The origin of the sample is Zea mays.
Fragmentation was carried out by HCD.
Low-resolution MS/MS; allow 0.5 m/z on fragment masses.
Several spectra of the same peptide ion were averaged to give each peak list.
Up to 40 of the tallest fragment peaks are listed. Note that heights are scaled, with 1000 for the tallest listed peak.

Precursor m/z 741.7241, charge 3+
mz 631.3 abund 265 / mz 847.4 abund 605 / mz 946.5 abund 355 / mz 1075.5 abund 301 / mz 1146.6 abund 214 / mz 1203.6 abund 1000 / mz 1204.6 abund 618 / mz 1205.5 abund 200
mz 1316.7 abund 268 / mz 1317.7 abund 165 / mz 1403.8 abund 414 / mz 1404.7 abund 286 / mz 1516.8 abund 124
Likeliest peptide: YLMGEILSIGAEVSEVEAGKK - 0.90
Molecular formula: C98H163N23O33S
Matched intensity: 96%
Backbone bonds with an ion: 9 of 20
Order taken from the database: Y1-I6, S14-E15, V16-K21
Peak assignments:
y(6): 631.3
y(8): 847.4
y(9): 946.5
y(10): 1075.5
y(11): 1146.6
y(12): 1203.6
y(12) isotope: 1204.6
y(13): 1316.7
y(13) isotope: 1317.7
y(14): 1403.8
y(14) isotope: 1404.7
y(15): 1516.8